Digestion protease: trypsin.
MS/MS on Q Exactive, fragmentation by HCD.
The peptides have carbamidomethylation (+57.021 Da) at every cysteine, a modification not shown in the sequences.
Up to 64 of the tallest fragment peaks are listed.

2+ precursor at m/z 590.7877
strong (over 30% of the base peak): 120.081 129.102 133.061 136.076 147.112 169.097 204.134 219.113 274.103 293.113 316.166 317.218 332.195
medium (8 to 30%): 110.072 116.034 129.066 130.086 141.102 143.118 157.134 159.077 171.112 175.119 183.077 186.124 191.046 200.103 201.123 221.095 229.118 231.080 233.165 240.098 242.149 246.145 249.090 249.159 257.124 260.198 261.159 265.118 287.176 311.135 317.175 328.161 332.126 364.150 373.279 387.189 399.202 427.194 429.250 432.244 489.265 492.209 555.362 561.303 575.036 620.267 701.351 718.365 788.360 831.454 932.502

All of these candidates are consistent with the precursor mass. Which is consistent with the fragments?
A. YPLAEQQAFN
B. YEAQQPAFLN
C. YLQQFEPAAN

Option B.

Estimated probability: 0.99
Fragment annotation: 133.061: y1, 120.081: imm(F), 136.076: imm(Y), 332.195: int AFL, 316.166: int PAF, 293.113: b2, 246.145: y2, 265.118: a2, 561.303: y5, 620.267: b5, 364.150: b3, 429.250: int PAFL, 229.118: y2-NH3, 788.360: b7, 492.209: b4, 328.161: int AQQ, 116.034: y1-NH3